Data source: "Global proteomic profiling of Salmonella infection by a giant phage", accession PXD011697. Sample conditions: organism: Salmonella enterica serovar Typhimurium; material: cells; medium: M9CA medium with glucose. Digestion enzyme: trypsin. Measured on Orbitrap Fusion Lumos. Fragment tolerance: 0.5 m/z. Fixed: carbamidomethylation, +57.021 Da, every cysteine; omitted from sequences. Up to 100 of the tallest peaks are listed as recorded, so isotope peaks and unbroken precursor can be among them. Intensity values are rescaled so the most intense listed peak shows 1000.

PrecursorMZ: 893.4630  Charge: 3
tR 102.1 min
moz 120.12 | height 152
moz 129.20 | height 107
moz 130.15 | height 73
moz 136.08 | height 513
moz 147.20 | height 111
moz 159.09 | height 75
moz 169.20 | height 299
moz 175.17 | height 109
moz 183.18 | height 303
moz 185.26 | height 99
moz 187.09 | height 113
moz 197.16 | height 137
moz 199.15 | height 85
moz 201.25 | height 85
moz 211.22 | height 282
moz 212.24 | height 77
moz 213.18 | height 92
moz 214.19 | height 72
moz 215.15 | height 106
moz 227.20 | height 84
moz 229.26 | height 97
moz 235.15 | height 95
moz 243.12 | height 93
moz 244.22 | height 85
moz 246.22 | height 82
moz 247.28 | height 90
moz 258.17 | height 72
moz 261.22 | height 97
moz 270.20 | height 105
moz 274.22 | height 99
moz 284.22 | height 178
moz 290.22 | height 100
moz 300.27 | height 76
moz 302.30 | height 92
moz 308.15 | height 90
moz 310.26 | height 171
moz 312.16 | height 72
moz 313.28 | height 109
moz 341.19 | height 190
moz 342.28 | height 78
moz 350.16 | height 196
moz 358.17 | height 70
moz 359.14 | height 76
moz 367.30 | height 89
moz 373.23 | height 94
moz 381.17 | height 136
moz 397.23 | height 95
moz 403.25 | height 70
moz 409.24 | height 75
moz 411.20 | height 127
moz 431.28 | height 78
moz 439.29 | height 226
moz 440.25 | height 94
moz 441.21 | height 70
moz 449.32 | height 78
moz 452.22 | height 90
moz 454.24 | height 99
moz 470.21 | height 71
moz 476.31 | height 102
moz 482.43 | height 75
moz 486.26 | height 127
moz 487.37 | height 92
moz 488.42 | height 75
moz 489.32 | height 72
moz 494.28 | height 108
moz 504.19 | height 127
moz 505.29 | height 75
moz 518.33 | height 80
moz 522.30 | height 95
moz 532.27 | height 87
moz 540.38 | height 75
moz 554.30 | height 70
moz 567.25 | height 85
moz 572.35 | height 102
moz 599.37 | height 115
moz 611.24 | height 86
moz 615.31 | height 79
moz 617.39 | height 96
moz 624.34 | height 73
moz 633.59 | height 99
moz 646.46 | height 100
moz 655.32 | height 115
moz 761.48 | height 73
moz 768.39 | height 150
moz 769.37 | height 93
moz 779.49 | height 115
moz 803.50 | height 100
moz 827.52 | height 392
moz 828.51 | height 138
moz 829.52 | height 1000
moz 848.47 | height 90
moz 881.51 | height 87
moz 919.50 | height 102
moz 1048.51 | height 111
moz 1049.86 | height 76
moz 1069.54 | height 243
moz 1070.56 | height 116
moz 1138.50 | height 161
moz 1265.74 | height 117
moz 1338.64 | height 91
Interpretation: GYSLTIPIVEPDGAPVSTILDETYK (high)
Mods: none
Theoretical neutral mass: 2677.3738 Da
Error: -2.5 ppm
Bonds covered: 12 of 24
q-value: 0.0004
Observed mass: 2677.367 Da
Residues the ladder does not order: G1-S3, L4-T5, I6-E10, P11-A14, P15-V16, S17-T18
Peak identities: {"147.20": "y1", "310.26": "y2", "411.20": "y3", "540.38": "y4", "655.32": "y5", "768.39": "y6", "881.51": "y7", "1069.54": "y9", "1265.74": "y11", "633.59": "y11++", "803.50": "y15++", "308.15": "b3", "522.30": "b5", "403.25": "b4-H2O", "617.39": "b6-H2O", "827.52": "b8-H2O", "494.28": "a5", "136.08": "Y immonium", "769.37": "y6 13C", "828.51": "b8-H2O 13C", "1070.56": "y9 13C"}